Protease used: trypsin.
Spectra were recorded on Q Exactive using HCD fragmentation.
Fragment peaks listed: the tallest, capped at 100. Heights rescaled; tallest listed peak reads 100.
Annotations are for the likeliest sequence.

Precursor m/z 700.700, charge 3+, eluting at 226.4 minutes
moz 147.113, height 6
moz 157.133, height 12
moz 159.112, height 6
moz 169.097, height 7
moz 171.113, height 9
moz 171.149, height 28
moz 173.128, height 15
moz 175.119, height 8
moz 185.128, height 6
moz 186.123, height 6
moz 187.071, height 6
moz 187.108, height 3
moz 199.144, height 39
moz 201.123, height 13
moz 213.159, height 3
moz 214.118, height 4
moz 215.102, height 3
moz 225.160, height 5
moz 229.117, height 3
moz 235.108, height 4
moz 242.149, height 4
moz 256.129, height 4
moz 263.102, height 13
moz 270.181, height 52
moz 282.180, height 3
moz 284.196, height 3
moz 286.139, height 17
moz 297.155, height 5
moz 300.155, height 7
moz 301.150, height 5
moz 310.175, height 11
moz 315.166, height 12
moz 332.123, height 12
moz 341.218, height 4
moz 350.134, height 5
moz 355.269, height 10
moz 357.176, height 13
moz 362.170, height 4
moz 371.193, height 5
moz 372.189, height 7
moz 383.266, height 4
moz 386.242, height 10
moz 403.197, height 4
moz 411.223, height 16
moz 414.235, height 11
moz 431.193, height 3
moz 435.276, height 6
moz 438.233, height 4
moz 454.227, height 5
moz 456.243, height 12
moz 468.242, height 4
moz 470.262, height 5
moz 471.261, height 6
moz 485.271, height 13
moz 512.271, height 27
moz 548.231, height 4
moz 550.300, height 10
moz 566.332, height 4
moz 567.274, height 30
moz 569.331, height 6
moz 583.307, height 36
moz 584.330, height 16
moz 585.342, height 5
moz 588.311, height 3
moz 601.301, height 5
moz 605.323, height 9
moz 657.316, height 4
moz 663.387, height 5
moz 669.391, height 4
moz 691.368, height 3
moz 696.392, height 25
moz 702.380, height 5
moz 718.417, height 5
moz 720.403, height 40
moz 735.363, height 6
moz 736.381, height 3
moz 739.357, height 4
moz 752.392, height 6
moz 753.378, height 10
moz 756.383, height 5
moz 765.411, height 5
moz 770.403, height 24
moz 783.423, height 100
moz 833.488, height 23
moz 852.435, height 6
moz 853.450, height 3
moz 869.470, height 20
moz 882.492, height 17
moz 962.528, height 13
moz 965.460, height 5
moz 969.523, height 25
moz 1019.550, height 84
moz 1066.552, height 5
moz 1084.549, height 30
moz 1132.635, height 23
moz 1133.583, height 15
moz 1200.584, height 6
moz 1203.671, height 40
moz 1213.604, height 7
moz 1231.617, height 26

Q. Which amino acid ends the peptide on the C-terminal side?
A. Lysine, symbol K.

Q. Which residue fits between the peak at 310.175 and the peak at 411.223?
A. The residue matching the gap of 101.048 is threonine (T), residue mass 101.048.

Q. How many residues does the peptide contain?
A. It contains 20 residues.

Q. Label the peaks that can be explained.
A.
y1 +K	147.113
y2 +Y	310.175
y3 +T	411.223
y4 +T	512.271
y5 +A	583.307
y6 +I	696.392
y7 +S	783.423
y8 +V	882.492
y9 +S	969.523
y10 +D	1084.549
y11 +F	1231.617
b2 +LS	201.123
b3 +N	315.166
b4 +V	414.235
b5 +A	485.271
b8 +VDA	770.403
b9 +V	869.470
y7-H2O	765.411
y11-H2O	1213.604
b3-H2O	297.155
b5-NH3	468.242
b6-H2O	566.332
b8-H2O	752.392
b8-NH3	753.378
b12-H2O	1200.584
a2	173.128
a4	386.242
int(IA-CO)	157.133
int(SV-CO)	159.112
int(SV-H2O)	169.097
int(VA)	171.113
int(IA)	185.128
int(NV-CO)	186.123
int(DA)	187.071
int(SV)	187.108
int(NV)	214.118
int(VD)	215.102
int(FD-CO)	235.108
int(FD)	263.102
int(AVD)	286.139
int(SNV)	301.150
int(FDS-H2O)	332.123
int(FDS)	350.134
int(AVDA)	357.176
int(VFD)	362.170
int(SNVA)	372.189

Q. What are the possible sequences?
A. LSNVAVDAVFDSVSIATTYK
Confidence: 99%
Likely also present: VVAIGELGLDLFR, charge 2, m/z 701.41; its peaks: y1 175.119, b2 199.144, b3 270.181, b4 383.266, y4 550.300, b6 569.331, y6 720.403, y7 833.488, y8 962.528, y9 1019.550, y10 1132.635, y11 1203.671